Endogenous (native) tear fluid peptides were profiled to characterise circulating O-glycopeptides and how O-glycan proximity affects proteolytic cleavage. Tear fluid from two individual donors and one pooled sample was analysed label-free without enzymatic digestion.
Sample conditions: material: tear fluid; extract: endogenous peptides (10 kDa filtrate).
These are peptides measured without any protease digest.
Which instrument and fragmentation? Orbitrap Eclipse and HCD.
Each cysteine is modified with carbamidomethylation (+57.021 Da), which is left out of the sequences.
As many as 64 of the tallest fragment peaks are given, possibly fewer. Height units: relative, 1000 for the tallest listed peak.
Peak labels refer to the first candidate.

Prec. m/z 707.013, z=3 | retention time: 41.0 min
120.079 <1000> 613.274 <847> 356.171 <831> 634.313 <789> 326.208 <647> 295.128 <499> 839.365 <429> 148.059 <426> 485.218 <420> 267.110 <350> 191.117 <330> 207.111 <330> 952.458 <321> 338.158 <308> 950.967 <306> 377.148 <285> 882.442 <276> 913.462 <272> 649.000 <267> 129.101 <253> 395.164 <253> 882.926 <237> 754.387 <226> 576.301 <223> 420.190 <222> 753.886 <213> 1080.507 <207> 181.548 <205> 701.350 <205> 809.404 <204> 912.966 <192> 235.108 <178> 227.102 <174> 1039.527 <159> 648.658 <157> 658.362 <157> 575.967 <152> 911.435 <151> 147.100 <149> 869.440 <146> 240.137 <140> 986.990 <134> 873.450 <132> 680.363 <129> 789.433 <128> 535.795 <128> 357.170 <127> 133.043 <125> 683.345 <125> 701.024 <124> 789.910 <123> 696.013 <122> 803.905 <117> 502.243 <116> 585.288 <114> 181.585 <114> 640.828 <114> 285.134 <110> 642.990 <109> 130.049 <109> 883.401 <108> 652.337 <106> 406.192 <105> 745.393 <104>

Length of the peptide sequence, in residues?
It has 17 residues.

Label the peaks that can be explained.
148.06 [y1], 295.13 [y2], 911.44 [y7], 1039.53 [y8], 640.83 [y10^2], 753.89 [y12^2], 882.44 [y14^2], 950.97 [y15^2], 634.31 [y15^3], 356.17 [b3], 485.22 [b4], 613.27 [b5], 839.37 [b7], 420.19 [b7^2], 952.46 [b8], 1080.51 [b9], 789.43 [b13^2], 869.44 [b14^2], 912.97 [b15^2], 130.05 [y1-18], 809.40 [y13-17^2], 338.16 [b3-18], 191.12 [a2], 701.02 [prec-18^3], 701.35 [prec-17^3], 207.11 [int SF-28], 227.10 [int PE], 235.11 [int SF], 267.11 [int HE], 285.13 [int FH], 120.08 [immonium F], 133.04 [immonium C(cam)], 754.39 [y12^2 13C], 913.46 [b15^2 13C]

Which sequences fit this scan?
AFHEQPELQKKQLCSFE (99%)